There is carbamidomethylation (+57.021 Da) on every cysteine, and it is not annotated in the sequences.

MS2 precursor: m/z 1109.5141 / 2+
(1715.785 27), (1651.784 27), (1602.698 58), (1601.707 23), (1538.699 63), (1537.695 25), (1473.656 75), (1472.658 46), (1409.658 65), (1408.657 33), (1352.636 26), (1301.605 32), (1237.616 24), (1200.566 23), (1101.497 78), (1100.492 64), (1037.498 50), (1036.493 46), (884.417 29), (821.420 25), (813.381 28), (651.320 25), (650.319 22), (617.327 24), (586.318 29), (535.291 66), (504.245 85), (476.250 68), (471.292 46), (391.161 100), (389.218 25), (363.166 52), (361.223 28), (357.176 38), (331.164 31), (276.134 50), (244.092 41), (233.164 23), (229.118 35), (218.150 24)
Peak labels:
y2	218.150
b2	229.118
internal DAG	244.092
internal AGF	276.134
b4	357.176
internal AGFI	389.218
internal DAGF	391.161
y5-64	471.292
a5	476.250
b5	504.245
y5	535.291
y6-64	586.318
b6	617.327
y6	650.319
y7	813.381
y8	884.417
y10-64	1036.493
y10-64+i	1037.498
y10	1100.492
y10+i	1101.497
y14-64	1408.657
y14	1472.658
y14+i	1473.656
y15-64	1537.695
y15	1601.707
Top hit: LDAGFIEGDTVSEAYDGM[Oxidation]IAK
Match probability: 0.99
Lower-ranked matches: none
Elemental formula: C96H148N22O36S
Intensity explained: 69%
Protein's organism: Chaetomium thermophilum

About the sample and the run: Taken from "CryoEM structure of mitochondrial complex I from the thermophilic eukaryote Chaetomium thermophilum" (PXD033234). Sample species: Thermochaetoides thermophila. Mitochondrial complex I was purified from the thermophilic fungus Chaetomium thermophilum for a cryo-EM structure study. A single proteomic run checks the protein composition of the purified complex. Sample conditions: material: purified mitochondrial complex I. Protease: trypsin. MS2 spectra: HCD, acquired on Orbitrap Fusion Lumos.